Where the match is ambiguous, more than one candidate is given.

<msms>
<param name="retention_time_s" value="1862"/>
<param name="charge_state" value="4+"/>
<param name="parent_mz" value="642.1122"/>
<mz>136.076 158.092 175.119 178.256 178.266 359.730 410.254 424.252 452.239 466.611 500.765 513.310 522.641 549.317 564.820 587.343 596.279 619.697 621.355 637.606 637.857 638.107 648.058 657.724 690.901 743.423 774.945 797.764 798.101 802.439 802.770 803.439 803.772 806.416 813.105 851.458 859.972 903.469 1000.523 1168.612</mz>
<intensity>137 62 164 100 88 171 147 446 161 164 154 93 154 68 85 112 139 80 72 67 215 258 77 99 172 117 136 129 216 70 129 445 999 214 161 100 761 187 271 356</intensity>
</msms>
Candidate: RK[+304.2071]EEPPSLRPAPPPISGGGYR
Certainty: 99%
PTMs: a TMTpro tag on K2
Chemical formula: C108[13C]7H186N32[15N]2O32
Monoisotopic mass: 2564.4148 Da
Explained intensity: 77%
Protein's organism: Mus musculus
Observed mass: 2564.420 Da
Order not fixed by the main ion series: K2-E3, P5-S7, L8-R9, P10-A11, S16-G19
Explained peaks:
136.076 → Imm-Y
158.092 → y1-NH3
175.119 → y1
359.730 → b3++
424.252 → b4++
452.239 → y9++
466.611 → b9+++
500.765 → y10++
522.641 → b11+++
564.820 → b7++
587.343 → b13+++
596.279 → y6
619.697 → b14+++
637.606 → precursor-H2O++++
637.857 → precursor-NH3++++
638.107 → precursor-NH3++++ isotope
690.901 → b9-NH3++
743.423 → b19+++
774.945 → b11-NH3++
802.439 → y16-H2O++
803.772 → y20+++
806.416 → y8
851.458 → y17-NH3++
859.972 → y17++
903.469 → y9
1000.523 → y10
1168.612 → y12

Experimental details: The specimen is from Mus musculus. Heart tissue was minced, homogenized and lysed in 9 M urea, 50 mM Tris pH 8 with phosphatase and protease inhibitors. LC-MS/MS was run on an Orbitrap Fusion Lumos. The sample: material: heart. Proteins were cut into peptides with trypsin. Fragment spectra were generated by HCD and measured on Orbitrap Fusion Lumos.